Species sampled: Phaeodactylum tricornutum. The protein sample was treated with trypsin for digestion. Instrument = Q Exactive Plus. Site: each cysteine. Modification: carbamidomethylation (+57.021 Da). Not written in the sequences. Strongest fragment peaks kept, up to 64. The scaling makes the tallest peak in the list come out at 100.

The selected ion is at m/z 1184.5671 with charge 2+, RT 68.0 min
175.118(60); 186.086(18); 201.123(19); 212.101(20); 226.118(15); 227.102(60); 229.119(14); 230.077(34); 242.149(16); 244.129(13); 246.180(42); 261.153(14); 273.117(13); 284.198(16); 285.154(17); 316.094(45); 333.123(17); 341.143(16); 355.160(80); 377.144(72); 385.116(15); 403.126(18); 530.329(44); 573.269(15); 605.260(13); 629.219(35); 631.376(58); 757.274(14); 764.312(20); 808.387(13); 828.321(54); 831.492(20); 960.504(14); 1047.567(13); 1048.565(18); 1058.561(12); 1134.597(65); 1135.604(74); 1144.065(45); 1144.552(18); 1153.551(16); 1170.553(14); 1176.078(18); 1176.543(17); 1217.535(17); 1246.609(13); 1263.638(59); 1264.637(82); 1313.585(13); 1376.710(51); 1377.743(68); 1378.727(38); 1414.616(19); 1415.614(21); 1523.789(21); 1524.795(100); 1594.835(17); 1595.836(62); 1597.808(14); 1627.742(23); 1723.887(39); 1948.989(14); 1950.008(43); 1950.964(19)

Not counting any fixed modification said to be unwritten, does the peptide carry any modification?
Affirmative: oxidation on M3.

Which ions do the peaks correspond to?
246.18 -> y2, 530.33 -> y5, 631.38 -> y6, 831.49 -> y8, 1047.57 -> y10, 1134.60 -> y11, 1263.64 -> y12, 1376.71 -> y13, 1523.79 -> y14, 1594.84 -> y15, 1948.99 -> y18, 186.09 -> b2, 333.12 -> b3, 1246.61 -> y12-NH3, 316.09 -> b3-NH3, 403.13 -> b4-NH3, 629.22 -> b6-NH3, 757.27 -> b7-NH3, 828.32 -> b8-NH3, 273.12 -> int. TGN, 285.15 -> int. GNI, 355.16 -> int. PEQ, 573.27 -> int. PEQAF, 1135.60 -> y11 isotope, 1264.64 -> y12 isotope

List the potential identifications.
  QGM(ox)SPEQAFLESSESITGNIVK (0.99)

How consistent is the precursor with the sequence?
Since the calculated m/z is 1184.5705, the error works out to -2.9 ppm.

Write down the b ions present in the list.
b2 and b3.

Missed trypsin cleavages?
None were missed.